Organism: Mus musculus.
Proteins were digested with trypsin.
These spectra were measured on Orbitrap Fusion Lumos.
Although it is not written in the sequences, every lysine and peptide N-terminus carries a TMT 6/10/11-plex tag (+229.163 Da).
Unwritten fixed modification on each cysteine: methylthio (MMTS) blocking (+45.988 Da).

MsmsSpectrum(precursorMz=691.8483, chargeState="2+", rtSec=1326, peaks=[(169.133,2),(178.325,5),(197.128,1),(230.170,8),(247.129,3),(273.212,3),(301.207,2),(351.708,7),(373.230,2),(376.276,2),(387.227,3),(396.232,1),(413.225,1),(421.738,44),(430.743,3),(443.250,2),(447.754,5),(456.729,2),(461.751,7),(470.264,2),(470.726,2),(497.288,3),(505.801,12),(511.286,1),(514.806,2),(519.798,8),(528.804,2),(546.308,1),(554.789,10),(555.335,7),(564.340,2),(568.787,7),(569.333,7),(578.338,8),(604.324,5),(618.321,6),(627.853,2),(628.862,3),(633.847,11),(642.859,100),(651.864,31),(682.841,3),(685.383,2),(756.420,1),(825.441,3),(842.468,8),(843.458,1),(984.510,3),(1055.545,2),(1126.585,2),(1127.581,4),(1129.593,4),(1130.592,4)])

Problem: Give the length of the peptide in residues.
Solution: Peptide length = 11 residues.

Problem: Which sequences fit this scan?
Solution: ASSARAS[Phospho]PVVE 0.99

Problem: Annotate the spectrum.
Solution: 169.133 int(PV-CO) | 197.128 int(PV) | 230.170 cleaved tag | 247.129 y2 | 273.212 a1 | 301.207 b1 | 351.708 b5++ | 387.227 b6++ | 421.738 b7-H3PO4++ | 443.250 y4 | 470.264 b8-H3PO4++ | 470.726 b7++ | 519.798 b9-H3PO4++ | 546.308 b4 | 568.787 b9++ | 569.333 b10-H3PO4++ | 618.321 b10++ | 642.859 parent-H3PO4++ | 682.841 parent-H2O++ | 685.383 b5-NH3 | 756.420 b6-NH3 | 842.468 b7-H3PO4 | 984.510 y10-H3PO4